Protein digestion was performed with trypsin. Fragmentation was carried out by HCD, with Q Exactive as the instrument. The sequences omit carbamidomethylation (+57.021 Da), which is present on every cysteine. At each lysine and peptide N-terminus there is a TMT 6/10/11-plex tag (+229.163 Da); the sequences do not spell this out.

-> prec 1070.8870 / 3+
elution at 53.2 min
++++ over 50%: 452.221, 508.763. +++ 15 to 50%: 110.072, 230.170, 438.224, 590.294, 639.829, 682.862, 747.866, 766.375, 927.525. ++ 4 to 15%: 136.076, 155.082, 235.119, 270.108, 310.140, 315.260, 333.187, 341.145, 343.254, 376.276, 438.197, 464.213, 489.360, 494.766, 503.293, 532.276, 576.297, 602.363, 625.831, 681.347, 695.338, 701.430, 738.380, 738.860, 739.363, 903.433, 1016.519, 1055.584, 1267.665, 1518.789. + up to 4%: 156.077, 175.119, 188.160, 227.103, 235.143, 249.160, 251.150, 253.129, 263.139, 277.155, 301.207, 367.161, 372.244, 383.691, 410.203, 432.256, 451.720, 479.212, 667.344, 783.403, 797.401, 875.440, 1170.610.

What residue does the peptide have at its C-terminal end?
Arginine (R).

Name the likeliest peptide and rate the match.
AACYAHLYVTDVVPGPPDGAPEVVAVTGR
Estimated confidence: 0.99
Other contenders: none

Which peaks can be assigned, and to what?
* 110.072 = immonium H
* 136.076 = immonium Y
* 155.082 = PG internal
* 175.119 = y1
* 227.103 = PE internal
* 230.170 = tag ion
* 235.143 = YV-CO internal
* 249.160 = LY-CO internal
* 251.150 = HL internal
* 263.139 = YV internal
* 270.108 = PDG internal
* 277.155 = LY internal
* 301.207 = b1
* 310.140 = PPD internal
* 333.187 = y3
* 341.145 = PDGA internal
* 367.161 = GPPD internal
* 372.244 = b2
* 432.256 = y4
* 438.197 = PPDGA internal
* 452.221 = b6++
* 464.213 = PGPPD internal
* 479.212 = YVTD internal
* 503.293 = y5
* 508.763 = b7++
* 532.276 = b3
* 590.294 = b8++
* 602.363 = y6
* 639.829 = b9++
* 667.344 = a4
* 681.347 = b10-H2O++
* 682.862 = y14++
* 695.338 = b4
* 701.430 = y7
* 738.380 = a5
* 738.860 = b11-H2O++
* 739.363 = b11-H2O++ iso1
* 747.866 = b11++
* 766.375 = b5
* 797.401 = b12++
* 875.440 = a6
* 903.433 = b6
* 927.525 = y9
* 1016.519 = b7
* 1055.584 = y11
* 1170.610 = y12
* 1267.665 = y13
* 1518.789 = y16

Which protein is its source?
Striated muscle-specific serine/threonine-protein kinase (Speg, Q62407), residues 1274 to 1302.

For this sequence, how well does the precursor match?
Against the calculated m/z of 1070.8867, the error is +0.3 ppm.

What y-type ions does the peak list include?
y1, y3, y4, y5, y6, y7, y9, y11, y12, y13, y14 and y16.

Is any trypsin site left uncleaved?
No, none.